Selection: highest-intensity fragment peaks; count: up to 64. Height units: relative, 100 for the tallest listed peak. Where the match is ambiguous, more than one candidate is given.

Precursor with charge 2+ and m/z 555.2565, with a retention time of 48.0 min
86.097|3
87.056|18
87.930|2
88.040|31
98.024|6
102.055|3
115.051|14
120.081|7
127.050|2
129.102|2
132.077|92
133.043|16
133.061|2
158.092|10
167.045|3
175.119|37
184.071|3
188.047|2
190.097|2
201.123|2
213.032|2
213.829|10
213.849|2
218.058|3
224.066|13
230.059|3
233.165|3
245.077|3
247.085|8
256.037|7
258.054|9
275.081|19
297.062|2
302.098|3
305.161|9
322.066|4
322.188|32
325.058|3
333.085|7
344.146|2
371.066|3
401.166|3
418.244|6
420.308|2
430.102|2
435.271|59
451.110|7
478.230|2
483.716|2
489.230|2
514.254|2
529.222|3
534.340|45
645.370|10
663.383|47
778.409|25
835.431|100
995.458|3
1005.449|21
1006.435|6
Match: NC[Carbamidomethyl]GDEVLFR
Reliability: very high
PTMs: carbamidomethylation on C2 | Mass error: +1.2 ppm | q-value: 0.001 | Source protein: Transglutaminase-like domain-containing protein (DPMN_165243, A0A9D4EVQ6) | Location: 1226-1234 | Protein's organism: Dreissena polymorpha | Observed mass: 1108.498 Da
Peaks accounted for:
86.10 → L/I immonium
87.06 → a1
88.04 → D immonium
102.06 → E immonium
120.08 → F immonium
133.04 → C(cam) immonium
158.09 → y1-NH3
175.12 → y1
218.06 → internal C[Carbamidomethyl]G
245.08 → internal DE
247.09 → a2
258.05 → b2-NH3
275.08 → b2
302.10 → internal GDE
305.16 → y2-NH3
322.19 → y2
333.09 → internal C[Carbamidomethyl]GD
344.15 → internal DEV
401.17 → internal GDEV
418.24 → y3-NH3
430.10 → b4-NH3
435.27 → y3
489.23 → y8-H2O++
534.34 → y4
645.37 → y5-H2O
663.38 → y5
778.41 → y6
835.43 → y7
995.46 → y8

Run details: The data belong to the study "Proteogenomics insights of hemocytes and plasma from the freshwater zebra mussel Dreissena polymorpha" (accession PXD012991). The biological material was derived from Dreissena polymorpha. Protein digestion was performed with trypsin. Measurements were performed with Q Exactive as the instrument.